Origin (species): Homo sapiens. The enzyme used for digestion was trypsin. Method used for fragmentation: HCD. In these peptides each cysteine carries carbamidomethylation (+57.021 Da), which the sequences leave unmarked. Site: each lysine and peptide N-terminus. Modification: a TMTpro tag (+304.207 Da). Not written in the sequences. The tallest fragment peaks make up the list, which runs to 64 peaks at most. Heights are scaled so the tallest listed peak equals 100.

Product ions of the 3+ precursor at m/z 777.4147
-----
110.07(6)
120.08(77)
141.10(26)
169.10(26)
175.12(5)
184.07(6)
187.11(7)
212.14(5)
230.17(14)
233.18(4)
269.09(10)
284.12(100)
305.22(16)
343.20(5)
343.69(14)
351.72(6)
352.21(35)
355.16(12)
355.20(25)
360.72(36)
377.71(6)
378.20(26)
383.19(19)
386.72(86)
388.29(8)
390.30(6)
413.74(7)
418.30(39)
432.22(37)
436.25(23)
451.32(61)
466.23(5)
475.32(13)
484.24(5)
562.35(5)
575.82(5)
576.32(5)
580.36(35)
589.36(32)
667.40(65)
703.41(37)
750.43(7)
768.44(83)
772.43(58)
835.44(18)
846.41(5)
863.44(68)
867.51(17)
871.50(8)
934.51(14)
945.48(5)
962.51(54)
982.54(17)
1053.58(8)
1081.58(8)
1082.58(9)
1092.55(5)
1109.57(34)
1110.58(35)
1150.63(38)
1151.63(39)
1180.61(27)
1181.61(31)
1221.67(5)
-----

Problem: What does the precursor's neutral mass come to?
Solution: A neutral mass of 2329.222 Da follows from (m/z − 1.00728) × 3.

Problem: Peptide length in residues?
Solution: Peptide length = 16 residues.

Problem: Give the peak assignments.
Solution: imm(F) at 120.08, internal AP-CO at 141.10, internal AP at 169.10, internal PAD at 284.12, whole tag at 305.22, internal APAD at 355.16, internal PADV at 383.19, a1 at 390.30, b1 at 418.30, y1 at 451.32, b2 at 475.32, internal PADVT at 484.24, y2-H2O at 562.35, y8^2 at 575.82, y8^2 iso1 at 576.32, y2 at 580.36, b3 at 589.36, y3 at 667.40, b4 at 703.41, y4-H2O at 750.43, y4 at 768.44, a5 at 835.44, b5-NH3 at 846.41, b5 at 863.44, y5 at 867.51, a6 at 934.51, b6-NH3 at 945.48, b6 at 962.51, y6 at 982.54, y7 at 1053.58, a7 at 1081.58, a7 iso1 at 1082.58, b7-NH3 at 1092.55, b7 at 1109.57, b7 iso1 at 1110.58, y8 at 1150.63, y8 iso1 at 1151.63, b8 at 1180.61, b8 iso1 at 1181.61, y9 at 1221.67

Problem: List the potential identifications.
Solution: LGNNCVFAPADVTSEK
Estimated probability: 99%

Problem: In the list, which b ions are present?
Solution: b1, b2, b3, b4, b5, b6, b7 and b8.

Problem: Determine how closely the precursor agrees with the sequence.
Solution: The computed m/z is 777.4151; the error is therefore -0.5 ppm.

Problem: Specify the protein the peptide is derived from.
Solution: 3-hydroxyacyl-CoA dehydrogenase type-2 (HSD17B10, Q99714), residues 54 to 69.

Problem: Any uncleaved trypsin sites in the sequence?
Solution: None present.